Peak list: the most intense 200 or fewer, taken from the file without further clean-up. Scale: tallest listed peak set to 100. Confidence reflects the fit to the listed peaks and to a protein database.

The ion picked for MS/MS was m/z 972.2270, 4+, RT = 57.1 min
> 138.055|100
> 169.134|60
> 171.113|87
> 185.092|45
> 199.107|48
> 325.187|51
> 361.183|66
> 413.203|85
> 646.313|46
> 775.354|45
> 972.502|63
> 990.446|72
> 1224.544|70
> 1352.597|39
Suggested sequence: TPPSAGYLVTLSHGTTAAEAPSLDPVQSFSQEAVDEGR
Certainty: about even, 60%
Annotation: 171.11 = a2; 185.09 = int PS; 199.11 = b2; 325.19 = int PVQ; 361.18 = y3; 413.20 = int PSLD; 646.31 = y6; 775.35 = y7; 990.45 = y9; 1224.54 = y11; 1352.60 = y12

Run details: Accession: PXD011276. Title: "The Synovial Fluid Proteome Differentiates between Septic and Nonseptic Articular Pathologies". The sample originates from Equus caballus. Conditions of this sample: material: synovial fluid; health: osteochondrosis; extract: ProteoMiner low-abundance protein enrichment, on-bead tryptic digest. The enzyme used for digestion was trypsin. Spectra were acquired on Q Exactive.